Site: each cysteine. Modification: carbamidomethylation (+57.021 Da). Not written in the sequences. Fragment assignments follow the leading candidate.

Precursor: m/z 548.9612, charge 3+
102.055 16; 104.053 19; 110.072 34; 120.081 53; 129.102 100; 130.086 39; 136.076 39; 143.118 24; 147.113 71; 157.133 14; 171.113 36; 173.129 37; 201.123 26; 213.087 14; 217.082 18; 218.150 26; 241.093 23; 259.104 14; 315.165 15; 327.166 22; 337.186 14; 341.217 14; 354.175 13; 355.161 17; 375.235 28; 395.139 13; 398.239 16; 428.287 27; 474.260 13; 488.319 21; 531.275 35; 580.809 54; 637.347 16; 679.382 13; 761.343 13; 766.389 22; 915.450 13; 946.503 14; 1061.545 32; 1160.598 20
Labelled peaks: 129.102 y1-H2O, 147.113 y1, 580.809 y11 2+, 130.086 y1-NH3, 171.113 b2, 531.275 y10 2+, 110.072 imm. H, 1061.545 y10, 428.287 y4, 201.123 y2-NH3, 218.150 y2, 143.118 a2, 241.093 int(GNS-H2O), 766.389 y15 2+, 1160.598 y11, 355.161 b4-NH3, 637.347 y12 2+, 315.165 int(NSL), 259.104 int(GNS), 946.503 y9, 679.382 y6, 354.175 b4-H2O
Putative peptide: IGNSLVDN[Ammonia-loss]GIHNPLAK
Probability correct: 0.65
Other candidates: n/a

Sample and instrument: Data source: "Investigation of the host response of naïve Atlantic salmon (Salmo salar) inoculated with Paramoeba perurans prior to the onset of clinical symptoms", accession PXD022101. Sample origin: Salmo salar. Naive Atlantic salmon were challenged with the amoeba Paramoeba perurans, the cause of amoebic gill disease, and gill and serum were sampled from unchallenged controls and at 2, 3, 4, 7, 9, 11 and 14 days post-inoculation (four fish per timepoint). Label-free proteomics compared each timepoint with naive controls to characterise the early host immune response. This deposit holds serum runs only. Recorded for this sample: material: blood serum. Proteins were subjected to digestion with trypsin. MS2 spectra: HCD, acquired on Q Exactive.